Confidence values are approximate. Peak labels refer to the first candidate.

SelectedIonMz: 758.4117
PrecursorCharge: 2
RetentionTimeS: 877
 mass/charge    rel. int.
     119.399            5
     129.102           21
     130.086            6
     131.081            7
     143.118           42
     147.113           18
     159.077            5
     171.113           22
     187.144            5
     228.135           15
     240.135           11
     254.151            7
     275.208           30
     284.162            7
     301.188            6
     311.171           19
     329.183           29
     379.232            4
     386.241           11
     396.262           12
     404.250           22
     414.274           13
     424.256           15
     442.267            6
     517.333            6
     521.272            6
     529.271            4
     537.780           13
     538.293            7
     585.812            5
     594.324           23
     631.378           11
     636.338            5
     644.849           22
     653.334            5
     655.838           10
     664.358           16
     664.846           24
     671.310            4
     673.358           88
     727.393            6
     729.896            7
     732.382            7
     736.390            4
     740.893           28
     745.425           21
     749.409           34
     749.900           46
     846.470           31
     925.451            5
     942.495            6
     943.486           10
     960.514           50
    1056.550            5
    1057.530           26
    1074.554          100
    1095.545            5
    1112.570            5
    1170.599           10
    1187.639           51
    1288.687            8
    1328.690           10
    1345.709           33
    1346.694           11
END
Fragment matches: [(147.11, "y1+ +K"), (275.21, "y2+ +K"), (404.25, "y3+ +E"), (517.33, "y4+ +I"), (631.38, "y5+ +N"), (745.43, "y6+ +N"), (846.47, "y7+ +T"), (960.51, "y8+ +N"), (1074.55, "y9+ +N"), (537.78, "y9++"), (1187.64, "y10+ +L"), (594.32, "y10++"), (1288.69, "y11+ +T"), (644.85, "y11++"), (1345.71, "y12+ +G"), (673.36, "y12++"), (729.90, "y13++ +I"), (171.11, "b2+ +GI"), (228.14, "b3+ +G"), (329.18, "b4+ +T"), (442.27, "b5+ +L"), (1112.57, "b11+"), (129.10, "y1-H2O+"), (130.09, "y1-NH3+"), (386.24, "y3-H2O+"), (942.50, "y8-H2O+"), (943.49, "y8-NH3+"), (1056.55, "y9-H2O+"), (1057.53, "y9-NH3+"), (529.27, "y9-NH3++"), (585.81, "y10-NH3++"), (636.34, "y11-NH3++"), (1328.69, "y12-NH3+"), (664.36, "y12-H2O++"), (664.85, "y12-NH3++"), (311.17, "b4-H2O+"), (424.26, "b5-H2O+"), (538.29, "b6-H2O+"), (1095.55, "b11-NH3+"), (143.12, "a2+"), (301.19, "a4+"), (414.27, "a5+"), (749.41, "parent-H2O++"), (749.90, "parent-NH3++"), (131.08, "int(GT-CO)"), (159.08, "int(GT)")]
First choice: GIGTLNNTNNIEKK
Posterior probability: 0.99
Mods: none; Formula: C63H110N20O23; Mass error: +2.4 ppm; Explained intensity: 87%; Bond coverage: 13 of 13; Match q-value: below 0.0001; Source protein: DUF4136 domain-containing protein (Celly_0689, F0RBQ7); Protein positions: 149-162; Organism: Cellulophaga lytica; Order not shown by the fragments: none

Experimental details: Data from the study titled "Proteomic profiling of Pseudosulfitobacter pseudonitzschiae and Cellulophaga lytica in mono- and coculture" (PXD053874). Species listed for the study: Cellulophaga lytica and Pseudosulfitobacter pseudonitzschiae. Recorded for this sample: material: cells from agar colonies; medium: RMAR agar (1.2% agar). The proteins underwent trypsin digestion. Instrument = Orbitrap Exploris 480; fragmentation = HCD.